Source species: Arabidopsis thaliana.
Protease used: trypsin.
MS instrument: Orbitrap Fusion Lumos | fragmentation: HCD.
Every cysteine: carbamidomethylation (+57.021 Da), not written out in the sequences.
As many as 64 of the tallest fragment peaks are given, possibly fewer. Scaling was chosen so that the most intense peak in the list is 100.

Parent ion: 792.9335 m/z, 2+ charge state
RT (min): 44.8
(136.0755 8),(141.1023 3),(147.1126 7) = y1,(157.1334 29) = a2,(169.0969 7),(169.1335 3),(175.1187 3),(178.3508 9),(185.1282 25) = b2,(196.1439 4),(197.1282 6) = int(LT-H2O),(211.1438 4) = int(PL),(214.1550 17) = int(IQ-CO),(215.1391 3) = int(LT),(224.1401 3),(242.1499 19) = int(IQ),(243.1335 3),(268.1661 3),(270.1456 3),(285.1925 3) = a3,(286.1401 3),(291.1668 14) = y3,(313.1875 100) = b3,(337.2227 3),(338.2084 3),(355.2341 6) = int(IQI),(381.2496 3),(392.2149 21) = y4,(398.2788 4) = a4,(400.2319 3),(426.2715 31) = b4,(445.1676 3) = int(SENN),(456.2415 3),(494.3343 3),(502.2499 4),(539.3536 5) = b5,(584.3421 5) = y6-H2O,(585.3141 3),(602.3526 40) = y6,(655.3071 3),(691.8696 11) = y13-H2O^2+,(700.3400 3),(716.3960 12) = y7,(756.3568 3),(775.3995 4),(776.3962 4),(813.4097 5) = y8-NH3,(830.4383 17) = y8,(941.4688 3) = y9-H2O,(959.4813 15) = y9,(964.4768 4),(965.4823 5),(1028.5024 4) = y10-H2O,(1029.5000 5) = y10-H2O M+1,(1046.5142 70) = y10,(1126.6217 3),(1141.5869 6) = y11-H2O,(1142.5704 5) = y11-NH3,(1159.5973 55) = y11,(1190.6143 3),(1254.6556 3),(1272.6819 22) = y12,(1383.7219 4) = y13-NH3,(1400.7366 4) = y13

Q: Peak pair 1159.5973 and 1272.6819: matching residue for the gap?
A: The distance between the peaks is 113.0846, which fits the residue mass of leucine or isoleucine (L/I), 113.0841.

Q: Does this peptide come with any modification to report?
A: None to report.

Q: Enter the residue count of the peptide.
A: 15 residues in total.

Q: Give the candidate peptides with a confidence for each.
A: {"AIQILSENNPLTGSK": "99%"}

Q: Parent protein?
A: Peroxidase 42 (PER42, Q9SB81), residues 302 to 316; the same sequence is also encoded elsewhere (other genes: 1).